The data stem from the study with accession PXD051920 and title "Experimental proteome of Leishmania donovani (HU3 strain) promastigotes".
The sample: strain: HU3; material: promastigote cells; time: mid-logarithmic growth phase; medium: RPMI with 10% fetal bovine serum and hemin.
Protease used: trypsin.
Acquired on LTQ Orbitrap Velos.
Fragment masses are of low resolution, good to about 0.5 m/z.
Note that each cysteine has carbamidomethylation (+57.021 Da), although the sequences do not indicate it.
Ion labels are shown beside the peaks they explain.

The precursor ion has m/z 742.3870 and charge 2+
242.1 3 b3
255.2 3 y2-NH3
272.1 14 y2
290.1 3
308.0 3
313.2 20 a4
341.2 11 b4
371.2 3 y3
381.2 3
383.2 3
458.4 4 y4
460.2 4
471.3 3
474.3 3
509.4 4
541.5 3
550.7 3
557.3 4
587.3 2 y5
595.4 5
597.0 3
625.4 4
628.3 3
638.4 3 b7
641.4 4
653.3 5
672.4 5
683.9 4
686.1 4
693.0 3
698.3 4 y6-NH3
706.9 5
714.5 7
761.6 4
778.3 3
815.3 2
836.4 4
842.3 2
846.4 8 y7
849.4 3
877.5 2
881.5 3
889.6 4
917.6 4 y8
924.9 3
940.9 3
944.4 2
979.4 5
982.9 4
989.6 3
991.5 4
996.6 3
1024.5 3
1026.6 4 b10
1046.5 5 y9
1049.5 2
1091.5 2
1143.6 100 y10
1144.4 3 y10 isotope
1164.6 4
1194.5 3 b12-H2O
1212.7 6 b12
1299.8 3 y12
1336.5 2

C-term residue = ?
It is arginine (R).

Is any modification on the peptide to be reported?
No modification to report.

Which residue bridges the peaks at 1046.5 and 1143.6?
That is a gap of 97.1, so it matches proline (P) (residue mass 97.1).

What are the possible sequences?
LAGVPEAMQESVPR
Confidence: firm

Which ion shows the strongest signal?
Peak m/z 1143.6 -> y10: the last 10 residues (PEAMQESVPR), charge 1+.

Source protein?
Dynein axonemal light chain 1 (CGC20_11910, A0A3Q8IC25), residues 23 to 36.

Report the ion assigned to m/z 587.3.
At m/z 587.3 the ion is y5, which denotes the last 5 residues (ESVPR), charge 1+.

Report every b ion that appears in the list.
b3, b4, b7, b10 and b12.